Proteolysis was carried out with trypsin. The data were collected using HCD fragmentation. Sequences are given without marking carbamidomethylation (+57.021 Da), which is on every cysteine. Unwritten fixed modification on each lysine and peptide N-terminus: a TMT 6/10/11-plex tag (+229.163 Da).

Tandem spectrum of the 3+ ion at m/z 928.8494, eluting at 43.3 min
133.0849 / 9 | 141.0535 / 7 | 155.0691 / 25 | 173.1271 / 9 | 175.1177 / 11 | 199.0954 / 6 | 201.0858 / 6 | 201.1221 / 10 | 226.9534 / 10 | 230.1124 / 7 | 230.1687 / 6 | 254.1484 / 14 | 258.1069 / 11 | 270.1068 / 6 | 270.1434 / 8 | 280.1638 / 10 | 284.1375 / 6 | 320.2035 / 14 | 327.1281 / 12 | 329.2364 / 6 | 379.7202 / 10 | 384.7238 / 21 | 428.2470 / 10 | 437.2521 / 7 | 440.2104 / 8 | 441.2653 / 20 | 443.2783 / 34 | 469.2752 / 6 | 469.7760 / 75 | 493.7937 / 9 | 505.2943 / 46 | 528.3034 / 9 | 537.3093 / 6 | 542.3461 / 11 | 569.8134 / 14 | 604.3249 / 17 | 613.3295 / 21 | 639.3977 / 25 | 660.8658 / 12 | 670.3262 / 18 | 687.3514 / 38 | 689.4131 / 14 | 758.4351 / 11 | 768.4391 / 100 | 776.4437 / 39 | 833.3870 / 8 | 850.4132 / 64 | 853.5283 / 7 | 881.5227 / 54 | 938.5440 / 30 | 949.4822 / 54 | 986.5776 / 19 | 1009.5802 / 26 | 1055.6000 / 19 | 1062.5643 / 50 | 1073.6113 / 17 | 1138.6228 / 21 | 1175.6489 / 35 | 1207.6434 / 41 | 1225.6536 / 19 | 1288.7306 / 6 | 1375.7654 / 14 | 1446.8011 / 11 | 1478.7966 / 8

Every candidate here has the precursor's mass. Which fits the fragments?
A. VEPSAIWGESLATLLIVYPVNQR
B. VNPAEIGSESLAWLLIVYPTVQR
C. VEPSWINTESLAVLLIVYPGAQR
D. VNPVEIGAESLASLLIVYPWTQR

Which one? D, VNPVEIGAESLASLLIVYPWTQR. The b and y ion matches total 3 for A, 3 for B, 2 for C and 18 for D.

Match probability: 99%
Fragment matches: 175.1177 y(1) +R | 687.3514 y(5) | 850.4132 y(6) +Y | 949.4822 y(7) +V | 1062.5643 y(8) +I | 1175.6489 y(9) +L | 1288.7306 y(10) +L | 1375.7654 y(11) +S | 1446.8011 y(12) +A | 329.2364 b(1) +V | 443.2783 b(2) +N | 639.3977 b(4) +PV | 768.4391 b(5) +E | 881.5227 b(6) +I | 938.5440 b(7) +G | 1009.5802 b(8) +A | 1138.6228 b(9) +E | 1225.6536 b(10) +S | 670.3262 y(5)-17 | 833.3870 y(6)-17 | 1207.6434 b(10)-18 | 1478.7966 b(13)-18 | 853.5283 a(6) | 173.1271 SL-28 internal | 201.0858 AE internal | 201.1221 SL internal | 230.1124 TQ internal | 258.1069 GAE internal | 284.1375 PW internal | 440.2104 NPVE internal | 230.1687 whole tag